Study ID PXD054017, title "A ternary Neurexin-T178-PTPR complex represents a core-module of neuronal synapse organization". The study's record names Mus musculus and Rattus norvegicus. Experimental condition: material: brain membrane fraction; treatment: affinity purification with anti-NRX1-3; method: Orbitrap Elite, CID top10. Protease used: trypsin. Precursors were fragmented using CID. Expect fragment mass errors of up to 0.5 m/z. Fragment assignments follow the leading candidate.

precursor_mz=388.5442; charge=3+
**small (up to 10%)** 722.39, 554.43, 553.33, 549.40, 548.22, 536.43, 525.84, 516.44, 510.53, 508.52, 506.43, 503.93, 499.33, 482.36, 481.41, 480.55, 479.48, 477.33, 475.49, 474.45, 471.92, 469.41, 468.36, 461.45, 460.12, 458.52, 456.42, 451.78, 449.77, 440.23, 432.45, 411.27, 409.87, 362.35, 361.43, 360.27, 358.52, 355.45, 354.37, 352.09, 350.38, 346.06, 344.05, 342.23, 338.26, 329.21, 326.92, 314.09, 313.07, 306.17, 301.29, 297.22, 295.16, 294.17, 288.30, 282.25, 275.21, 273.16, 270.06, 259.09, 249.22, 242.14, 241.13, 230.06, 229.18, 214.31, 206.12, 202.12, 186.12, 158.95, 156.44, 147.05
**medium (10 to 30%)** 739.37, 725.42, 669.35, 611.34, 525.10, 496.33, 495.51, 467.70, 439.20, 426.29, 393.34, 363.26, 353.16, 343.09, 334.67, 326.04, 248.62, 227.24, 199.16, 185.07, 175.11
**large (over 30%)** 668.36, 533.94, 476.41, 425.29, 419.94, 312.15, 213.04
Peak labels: y1+ at 175.11, a2+ at 185.07, b2+ at 213.04, y4++ at 248.62, y2-H2O+ at 294.17, y5++ at 306.17, y2+ at 312.15, b6++ at 334.67, y6++ at 363.26, y7++ at 419.94, y3+ at 425.29, y3+ 13C at 426.29, b4+ at 439.20, b4+ 13C at 440.23, y8++ at 476.41, b9++ at 495.51, y4+ at 496.33, y9++ at 533.94, b5+ at 553.33, y5+ at 611.34, b6+ at 668.36, b6+ 13C at 669.35, y6+ at 725.42, b7+ at 739.37
Possible identities:
  PDLINDALHR (99%)
Modifications: none | Molecular formula: C50H82N16O16 | Calculated monoisotopic mass: 1162.6095 Da | Precursor error: +1.1 ppm | Intensity explained: 56% | Cleavages seen: 9 of 9 | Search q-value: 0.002 | Order not fixed by the main ion series: none